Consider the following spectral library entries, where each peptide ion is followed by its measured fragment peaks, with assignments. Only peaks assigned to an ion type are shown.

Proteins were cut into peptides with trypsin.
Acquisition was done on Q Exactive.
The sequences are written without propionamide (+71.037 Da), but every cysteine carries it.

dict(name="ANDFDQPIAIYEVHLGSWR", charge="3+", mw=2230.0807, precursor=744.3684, data=[(1146.570, 100, "y9"), (282.182, 87, "internal-PIA"), (301.115, 85, "b3"), (120.081, 70, "imm F"), (186.088, 59, "b2"), (183.149, 57, "internal-PI-CO"), (1330.694, 55, "y11"), (755.395, 54, "y6"), (770.916, 44, "y13(2+)"), (505.252, 44, "y4"), (854.463, 40, "y7"), (136.076, 38, "imm Y"), (211.144, 38, "internal-PI"), (983.505, 38, "y8"), (618.335, 35, "y5"), (235.108, 34, "internal-DF-CO"), (826.444, 33, "y14-H2O(2+)+i"), (175.119, 29, "y1"), (230.078, 28, "internal-ND"), (244.093, 27, "internal-DQ"), (185.129, 26, "internal-IA"), (169.061, 25, "b2-NH3"), (573.789, 25, "y9(2+)"), (665.849, 24, "y11(2+)"), (263.103, 24, "internal-DF"), (284.087, 22, "b3-NH3"), (395.265, 21, "internal-PIAI"), (110.072, 21, "imm H"), (1540.825, 20, "y13"), (825.945, 20, "y14-H2O(2+)"), (101.072, 19, "imm Q"), (226.119, 18, "internal-QP"), (157.134, 17, "internal-IA-CO"), (630.331, 16, "y10(2+)"), (377.145, 12, "internal-NDF"), (159.092, 12, "imm W"), (341.145, 12, "internal-DQP"), (454.231, 12, "internal-DQPI"), (158.093, 12, "a2"), (378.130, 11, "internal-DFD")])
Est. probability: 99%